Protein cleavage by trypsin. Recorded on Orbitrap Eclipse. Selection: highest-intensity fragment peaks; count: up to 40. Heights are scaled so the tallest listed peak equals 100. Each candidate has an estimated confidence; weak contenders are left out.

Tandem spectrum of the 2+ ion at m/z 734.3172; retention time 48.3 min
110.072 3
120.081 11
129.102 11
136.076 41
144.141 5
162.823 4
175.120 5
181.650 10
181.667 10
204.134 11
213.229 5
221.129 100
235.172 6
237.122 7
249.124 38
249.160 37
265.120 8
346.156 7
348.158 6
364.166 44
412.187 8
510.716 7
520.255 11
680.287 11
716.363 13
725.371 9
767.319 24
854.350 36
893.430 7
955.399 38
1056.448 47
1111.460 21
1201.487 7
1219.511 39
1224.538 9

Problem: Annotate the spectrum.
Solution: 120.08 = immonium F, 129.10 = y1-H2O, 136.08 = immonium Y, 204.13 = y2, 221.13 = a2, 237.12 = int YT-CO, 249.12 = b2, 265.12 = int YT, 346.16 = y3-H2O, 364.17 = y3, 412.19 = b3, 520.26 = y5, 680.29 = y6, 767.32 = y7, 854.35 = y8, 955.40 = y9, 1056.45 = y10, 1219.51 = y11

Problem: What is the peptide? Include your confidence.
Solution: {"TFYTTSSC(+57.02)GVC(+57.02)GK": 0.99}